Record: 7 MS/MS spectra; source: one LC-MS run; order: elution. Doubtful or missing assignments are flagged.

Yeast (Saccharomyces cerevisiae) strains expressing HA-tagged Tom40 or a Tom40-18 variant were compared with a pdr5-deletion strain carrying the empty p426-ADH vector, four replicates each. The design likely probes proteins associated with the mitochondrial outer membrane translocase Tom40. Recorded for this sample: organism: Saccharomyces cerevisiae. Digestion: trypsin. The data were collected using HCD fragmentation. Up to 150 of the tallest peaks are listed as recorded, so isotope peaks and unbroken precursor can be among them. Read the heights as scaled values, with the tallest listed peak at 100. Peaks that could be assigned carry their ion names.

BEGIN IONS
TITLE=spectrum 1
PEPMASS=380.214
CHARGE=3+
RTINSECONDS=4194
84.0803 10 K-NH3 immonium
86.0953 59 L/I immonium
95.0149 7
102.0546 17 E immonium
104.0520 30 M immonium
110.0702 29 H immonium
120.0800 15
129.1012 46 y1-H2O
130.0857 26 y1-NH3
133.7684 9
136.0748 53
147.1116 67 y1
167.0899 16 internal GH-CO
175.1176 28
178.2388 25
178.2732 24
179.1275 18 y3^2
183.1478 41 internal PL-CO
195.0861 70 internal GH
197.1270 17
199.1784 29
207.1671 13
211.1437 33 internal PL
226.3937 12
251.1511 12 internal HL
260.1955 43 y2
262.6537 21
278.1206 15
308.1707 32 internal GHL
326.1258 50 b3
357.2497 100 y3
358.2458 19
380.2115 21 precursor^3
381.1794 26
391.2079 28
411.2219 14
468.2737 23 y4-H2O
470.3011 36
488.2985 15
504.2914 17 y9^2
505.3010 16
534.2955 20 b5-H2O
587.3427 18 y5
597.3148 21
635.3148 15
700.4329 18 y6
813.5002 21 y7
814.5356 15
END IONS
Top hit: MGHLLTEPLK (0.99)
Mods: none | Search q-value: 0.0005 | Observed mass: 1137.620 Da

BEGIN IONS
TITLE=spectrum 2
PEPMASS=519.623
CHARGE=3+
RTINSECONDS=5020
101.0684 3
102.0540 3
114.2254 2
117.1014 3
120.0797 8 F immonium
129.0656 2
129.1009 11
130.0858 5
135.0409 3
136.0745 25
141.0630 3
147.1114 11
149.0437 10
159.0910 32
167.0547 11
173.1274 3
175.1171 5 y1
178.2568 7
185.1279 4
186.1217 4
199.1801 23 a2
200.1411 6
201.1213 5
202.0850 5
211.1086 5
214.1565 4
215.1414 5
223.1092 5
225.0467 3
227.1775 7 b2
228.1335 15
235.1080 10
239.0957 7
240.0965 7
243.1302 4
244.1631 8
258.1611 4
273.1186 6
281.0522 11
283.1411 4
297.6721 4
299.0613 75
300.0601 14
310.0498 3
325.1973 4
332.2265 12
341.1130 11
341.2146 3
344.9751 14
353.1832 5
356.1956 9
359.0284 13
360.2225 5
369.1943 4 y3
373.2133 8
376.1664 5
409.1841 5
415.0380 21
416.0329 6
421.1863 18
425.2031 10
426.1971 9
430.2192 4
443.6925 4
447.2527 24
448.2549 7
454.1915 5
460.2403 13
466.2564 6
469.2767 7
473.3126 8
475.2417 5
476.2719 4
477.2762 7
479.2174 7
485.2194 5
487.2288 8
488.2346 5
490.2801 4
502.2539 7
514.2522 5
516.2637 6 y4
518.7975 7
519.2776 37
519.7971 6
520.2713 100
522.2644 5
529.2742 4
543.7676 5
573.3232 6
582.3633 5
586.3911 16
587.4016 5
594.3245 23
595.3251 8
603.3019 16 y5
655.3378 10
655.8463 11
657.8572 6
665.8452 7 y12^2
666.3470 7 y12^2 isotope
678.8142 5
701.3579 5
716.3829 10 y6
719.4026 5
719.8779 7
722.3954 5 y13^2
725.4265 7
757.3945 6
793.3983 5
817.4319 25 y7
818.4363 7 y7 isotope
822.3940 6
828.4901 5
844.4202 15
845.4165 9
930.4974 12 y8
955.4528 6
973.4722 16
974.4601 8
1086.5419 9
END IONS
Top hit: ILSNAQLTLSFGHR (0.90)
Mods: none | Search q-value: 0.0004 | Observed mass: 1555.847 Da

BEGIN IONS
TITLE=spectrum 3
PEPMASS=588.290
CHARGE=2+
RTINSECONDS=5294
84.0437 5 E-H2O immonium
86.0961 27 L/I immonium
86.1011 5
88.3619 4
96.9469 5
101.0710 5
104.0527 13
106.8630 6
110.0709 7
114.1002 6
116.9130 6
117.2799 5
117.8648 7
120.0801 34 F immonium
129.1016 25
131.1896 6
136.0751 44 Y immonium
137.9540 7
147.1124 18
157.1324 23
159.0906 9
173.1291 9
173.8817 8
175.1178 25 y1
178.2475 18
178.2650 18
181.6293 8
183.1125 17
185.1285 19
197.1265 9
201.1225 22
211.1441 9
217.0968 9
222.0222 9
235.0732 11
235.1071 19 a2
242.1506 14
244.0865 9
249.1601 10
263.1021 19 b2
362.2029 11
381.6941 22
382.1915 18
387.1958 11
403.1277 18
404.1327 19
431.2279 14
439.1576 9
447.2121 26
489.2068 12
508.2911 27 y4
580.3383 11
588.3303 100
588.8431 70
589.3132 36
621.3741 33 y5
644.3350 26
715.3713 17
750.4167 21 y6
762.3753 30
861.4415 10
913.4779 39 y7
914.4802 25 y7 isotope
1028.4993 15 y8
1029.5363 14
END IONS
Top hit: FDYELAVYR (0.99)
Mods: none | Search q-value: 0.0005 | Observed mass: 1174.565 Da

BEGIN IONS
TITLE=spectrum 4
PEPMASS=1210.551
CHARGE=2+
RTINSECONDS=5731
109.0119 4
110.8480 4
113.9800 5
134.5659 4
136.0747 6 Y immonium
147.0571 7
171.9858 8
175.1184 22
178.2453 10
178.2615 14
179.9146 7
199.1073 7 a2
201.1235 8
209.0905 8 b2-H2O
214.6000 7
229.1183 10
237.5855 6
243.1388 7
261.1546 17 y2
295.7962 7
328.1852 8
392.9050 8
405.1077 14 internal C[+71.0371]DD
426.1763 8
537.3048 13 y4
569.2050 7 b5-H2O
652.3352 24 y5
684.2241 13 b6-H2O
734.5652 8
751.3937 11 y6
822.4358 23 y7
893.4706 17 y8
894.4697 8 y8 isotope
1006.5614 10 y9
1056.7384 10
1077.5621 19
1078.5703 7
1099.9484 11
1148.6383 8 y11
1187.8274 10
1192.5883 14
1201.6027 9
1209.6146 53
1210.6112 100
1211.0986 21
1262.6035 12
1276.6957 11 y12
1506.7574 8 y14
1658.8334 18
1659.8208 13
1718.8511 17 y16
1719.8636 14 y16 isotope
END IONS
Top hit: EPAC[+71.0371]DDPDTEQAALAAVDYINK (0.90)
Observed mass: 2419.087 Da

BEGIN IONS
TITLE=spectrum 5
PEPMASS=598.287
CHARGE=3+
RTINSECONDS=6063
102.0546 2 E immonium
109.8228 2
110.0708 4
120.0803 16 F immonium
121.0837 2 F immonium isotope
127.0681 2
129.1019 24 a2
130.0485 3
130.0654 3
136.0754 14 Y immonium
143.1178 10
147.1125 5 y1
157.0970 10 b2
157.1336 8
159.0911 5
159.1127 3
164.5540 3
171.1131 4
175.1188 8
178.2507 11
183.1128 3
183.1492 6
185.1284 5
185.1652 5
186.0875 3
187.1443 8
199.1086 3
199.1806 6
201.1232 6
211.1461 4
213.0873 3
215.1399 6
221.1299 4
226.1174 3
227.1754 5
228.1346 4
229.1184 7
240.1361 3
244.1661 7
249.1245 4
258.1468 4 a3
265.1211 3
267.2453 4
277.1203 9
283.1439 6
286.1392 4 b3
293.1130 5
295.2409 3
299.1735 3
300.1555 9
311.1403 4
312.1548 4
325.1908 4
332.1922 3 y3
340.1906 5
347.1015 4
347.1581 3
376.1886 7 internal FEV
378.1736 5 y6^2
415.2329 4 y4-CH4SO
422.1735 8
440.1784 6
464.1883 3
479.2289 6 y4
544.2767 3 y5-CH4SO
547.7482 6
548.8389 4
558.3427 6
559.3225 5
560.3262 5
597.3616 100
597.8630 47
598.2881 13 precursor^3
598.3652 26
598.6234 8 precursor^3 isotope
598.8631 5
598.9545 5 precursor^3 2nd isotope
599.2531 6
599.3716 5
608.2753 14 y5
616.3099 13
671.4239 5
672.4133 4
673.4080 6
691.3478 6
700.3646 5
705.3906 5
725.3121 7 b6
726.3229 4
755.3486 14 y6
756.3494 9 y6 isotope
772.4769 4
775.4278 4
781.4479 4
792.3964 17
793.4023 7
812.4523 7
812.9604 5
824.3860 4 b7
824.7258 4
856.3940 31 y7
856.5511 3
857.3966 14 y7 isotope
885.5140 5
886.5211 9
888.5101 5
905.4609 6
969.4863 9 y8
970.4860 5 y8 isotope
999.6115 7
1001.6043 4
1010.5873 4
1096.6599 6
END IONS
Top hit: GVEYFEVITFEM(ox)GQK (0.99)
Mods: oxidation on M12 | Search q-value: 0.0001 | Observed mass: 1791.839 Da

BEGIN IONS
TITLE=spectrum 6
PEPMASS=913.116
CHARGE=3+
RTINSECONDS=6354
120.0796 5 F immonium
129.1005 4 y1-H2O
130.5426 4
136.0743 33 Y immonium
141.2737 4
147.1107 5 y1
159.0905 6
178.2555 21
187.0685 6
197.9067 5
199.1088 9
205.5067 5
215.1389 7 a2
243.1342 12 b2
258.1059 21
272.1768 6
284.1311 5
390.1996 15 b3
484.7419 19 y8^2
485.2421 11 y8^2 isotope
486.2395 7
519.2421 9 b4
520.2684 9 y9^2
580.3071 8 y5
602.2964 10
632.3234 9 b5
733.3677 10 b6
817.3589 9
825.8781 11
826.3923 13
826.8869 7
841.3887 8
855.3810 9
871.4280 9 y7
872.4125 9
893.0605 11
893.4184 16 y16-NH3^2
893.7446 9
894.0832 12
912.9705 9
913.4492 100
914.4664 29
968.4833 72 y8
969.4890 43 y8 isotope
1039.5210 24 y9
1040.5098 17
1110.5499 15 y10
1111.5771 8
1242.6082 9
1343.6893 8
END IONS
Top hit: LEFELTDSLSDITYAAPYQNVGYK (0.90)
Mods: none | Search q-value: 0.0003 | Observed mass: 2736.326 Da

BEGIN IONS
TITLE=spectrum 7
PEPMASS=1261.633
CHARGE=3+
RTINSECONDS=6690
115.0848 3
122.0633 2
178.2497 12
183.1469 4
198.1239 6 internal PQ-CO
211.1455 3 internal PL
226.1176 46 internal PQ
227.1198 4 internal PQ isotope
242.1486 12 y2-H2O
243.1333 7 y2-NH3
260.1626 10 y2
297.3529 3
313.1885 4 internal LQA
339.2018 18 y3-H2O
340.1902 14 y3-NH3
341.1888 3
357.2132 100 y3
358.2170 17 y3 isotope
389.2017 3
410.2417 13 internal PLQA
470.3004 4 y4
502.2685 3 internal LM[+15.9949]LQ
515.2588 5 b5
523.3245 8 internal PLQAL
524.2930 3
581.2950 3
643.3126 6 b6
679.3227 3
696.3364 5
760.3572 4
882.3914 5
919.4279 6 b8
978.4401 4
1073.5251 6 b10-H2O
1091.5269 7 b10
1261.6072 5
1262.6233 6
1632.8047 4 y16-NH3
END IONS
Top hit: IGC[+71.0371]GLQFETAGNQELLM[+15.9949]LQQGLDADGNPLQALPQL (0.60)
Observed mass: 3781.877 Da